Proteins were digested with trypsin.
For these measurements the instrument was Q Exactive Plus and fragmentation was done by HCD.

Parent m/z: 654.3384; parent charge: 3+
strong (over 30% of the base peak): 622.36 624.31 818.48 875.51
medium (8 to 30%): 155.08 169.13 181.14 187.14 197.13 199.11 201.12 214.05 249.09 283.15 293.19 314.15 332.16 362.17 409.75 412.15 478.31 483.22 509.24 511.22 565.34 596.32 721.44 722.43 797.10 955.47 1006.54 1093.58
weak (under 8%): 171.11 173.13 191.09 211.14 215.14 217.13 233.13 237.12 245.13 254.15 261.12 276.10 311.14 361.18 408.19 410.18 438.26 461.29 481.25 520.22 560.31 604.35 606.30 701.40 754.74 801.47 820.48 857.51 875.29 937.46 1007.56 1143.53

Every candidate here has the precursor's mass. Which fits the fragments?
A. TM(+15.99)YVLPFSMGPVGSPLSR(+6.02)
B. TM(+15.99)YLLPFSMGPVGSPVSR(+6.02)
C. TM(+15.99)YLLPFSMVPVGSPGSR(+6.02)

Answer A: TM(+15.99)YVLPFSMGPVGSPLSR(+6.02).

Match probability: 0.99
Peak annotations: 155.08 -> GP internal; 169.13 -> PV-CO internal; 173.13 -> LS-CO internal; 181.14 -> y1; 197.13 -> PV internal; 201.12 -> LS internal; 211.14 -> LP internal; 217.13 -> PF-CO internal; 245.13 -> PF internal; 249.09 -> b2; 254.15 -> GPV internal; 276.10 -> SMG internal; 314.15 -> PFS-H2O internal; 332.16 -> PFS internal; 409.75 -> y8++; 412.15 -> b3; 438.26 -> y9++; 461.29 -> y4-NH3; 478.31 -> y4; 483.22 -> a4; 511.22 -> b4; 520.22 -> PFSMG internal; 560.31 -> b5-CH4SO; 565.34 -> y5; 596.32 -> a5; 604.35 -> y6-H2O; 606.30 -> b5-H2O; 622.36 -> y6; 624.31 -> b5; 721.44 -> y7; 801.47 -> y8-NH3; 818.48 -> y8; 875.51 -> y9; 937.46 -> b8-H2O; 955.47 -> b8; 1006.54 -> y10; 1093.58 -> y11; 1143.53 -> b10